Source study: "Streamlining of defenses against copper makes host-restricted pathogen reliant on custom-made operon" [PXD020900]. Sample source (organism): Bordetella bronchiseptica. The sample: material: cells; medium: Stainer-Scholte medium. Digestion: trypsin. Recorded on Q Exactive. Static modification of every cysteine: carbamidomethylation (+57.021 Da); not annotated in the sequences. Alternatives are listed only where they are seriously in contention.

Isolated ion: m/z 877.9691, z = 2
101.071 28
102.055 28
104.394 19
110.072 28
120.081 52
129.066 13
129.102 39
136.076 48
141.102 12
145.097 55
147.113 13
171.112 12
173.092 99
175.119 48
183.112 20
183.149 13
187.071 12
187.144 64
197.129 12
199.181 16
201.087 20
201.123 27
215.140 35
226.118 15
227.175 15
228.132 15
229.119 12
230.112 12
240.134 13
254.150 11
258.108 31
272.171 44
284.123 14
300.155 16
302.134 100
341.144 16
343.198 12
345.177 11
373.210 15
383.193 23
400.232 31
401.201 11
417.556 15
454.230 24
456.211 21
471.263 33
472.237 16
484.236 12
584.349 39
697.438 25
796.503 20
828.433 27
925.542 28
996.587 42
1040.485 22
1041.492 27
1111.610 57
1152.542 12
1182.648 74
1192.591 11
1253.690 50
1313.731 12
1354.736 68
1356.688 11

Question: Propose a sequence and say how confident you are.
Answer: TAEVTAADAEVLLAQPR
Confidence in the match: 99%
Other contenders: none

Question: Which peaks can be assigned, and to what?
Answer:
| m/z | ion |
|---|---|
| 101.07 | immonium Q |
| 102.06 | immonium E |
| 145.10 | a2 |
| 173.09 | b2 |
| 175.12 | y1 |
| 183.11 | internal VT-H2O |
| 187.07 | internal AD |
| 199.18 | internal LL-CO |
| 201.09 | internal AE |
| 201.12 | internal VT |
| 226.12 | internal QP |
| 227.18 | internal LL |
| 229.12 | internal EV |
| 258.11 | internal AAD |
| 272.17 | y2 |
| 284.12 | b3-H2O |
| 300.16 | internal AEV |
| 302.13 | b3 |
| 343.20 | internal VTAA |
| 373.21 | a4 |
| 383.19 | b4-H2O |
| 400.23 | y3 |
| 401.20 | b4 |
| 471.26 | y4 |
| 484.24 | b5-H2O |
| 584.35 | y5 |
| 697.44 | y6 |
| 796.50 | y7 |
| 925.54 | y8 |
| 996.59 | y9 |
| 1040.49 | b11-H2O |
| 1041.49 | b11-H2O 13C |
| 1111.61 | y10 |
| 1182.65 | y11 |
| 1253.69 | y12 |
| 1354.74 | y13 |

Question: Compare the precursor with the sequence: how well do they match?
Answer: m/z (calc) = 877.9678; error = +1.5 ppm.

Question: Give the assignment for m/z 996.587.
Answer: mz=996.587; ion=y9; description=the last 9 residues (AEVLLAQPR), charge 1+

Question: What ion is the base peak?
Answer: The ion observed at m/z 302.134 is b3. It represents the first 3 residues (TAE), charge 1+.

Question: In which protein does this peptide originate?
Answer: 4-hydroxy-3-methylbut-2-enyl diphosphate reductase (ispH, Q7WHF2), residues 3 to 19.